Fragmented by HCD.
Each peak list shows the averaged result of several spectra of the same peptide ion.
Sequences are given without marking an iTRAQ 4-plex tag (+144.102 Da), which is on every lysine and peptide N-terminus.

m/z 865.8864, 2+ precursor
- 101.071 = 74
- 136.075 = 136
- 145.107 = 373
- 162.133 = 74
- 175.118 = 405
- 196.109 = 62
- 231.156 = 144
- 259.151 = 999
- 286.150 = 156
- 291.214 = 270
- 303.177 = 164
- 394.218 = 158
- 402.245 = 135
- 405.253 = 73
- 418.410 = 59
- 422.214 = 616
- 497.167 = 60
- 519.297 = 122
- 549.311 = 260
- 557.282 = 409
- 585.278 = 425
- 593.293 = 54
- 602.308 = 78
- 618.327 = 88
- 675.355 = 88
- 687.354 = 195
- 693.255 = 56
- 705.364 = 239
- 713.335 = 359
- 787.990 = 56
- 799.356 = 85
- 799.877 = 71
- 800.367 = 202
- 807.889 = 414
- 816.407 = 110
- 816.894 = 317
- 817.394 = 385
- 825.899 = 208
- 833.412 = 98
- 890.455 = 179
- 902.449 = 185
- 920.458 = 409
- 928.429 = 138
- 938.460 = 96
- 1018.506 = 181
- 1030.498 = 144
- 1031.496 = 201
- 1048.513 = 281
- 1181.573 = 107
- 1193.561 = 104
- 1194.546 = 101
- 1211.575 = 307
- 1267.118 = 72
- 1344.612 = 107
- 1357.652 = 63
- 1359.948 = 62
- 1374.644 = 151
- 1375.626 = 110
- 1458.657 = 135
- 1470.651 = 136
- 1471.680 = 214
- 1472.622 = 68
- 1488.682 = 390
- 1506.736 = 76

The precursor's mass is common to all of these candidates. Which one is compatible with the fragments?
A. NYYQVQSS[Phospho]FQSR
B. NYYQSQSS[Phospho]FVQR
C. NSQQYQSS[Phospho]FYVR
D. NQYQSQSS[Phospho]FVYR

B.

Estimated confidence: high, 90%
Next best: NYYQSQS[Phospho]SFVQR - very low, 5%
Peak assignments (first sequence):
101.071,imm Q
136.075,imm Y
145.107,whole tag
175.118,y1
231.156,a1
259.151,b1
286.150,y2-NH3
303.177,y2
394.218,a2
402.245,y3
422.214,b2
549.311,y4
557.282,a3
585.278,b3
705.364,y6-H3PO4
713.335,b4
800.367,b5
816.894,p-H3PO4^2
817.394,p-H3PO4^2 M+1
920.458,y8-H3PO4
928.429,b6
1048.513,y9-H3PO4
1211.575,y10-H3PO4
1374.644,y11-H3PO4
1375.626,y11-H3PO4 M+1
1472.622,y11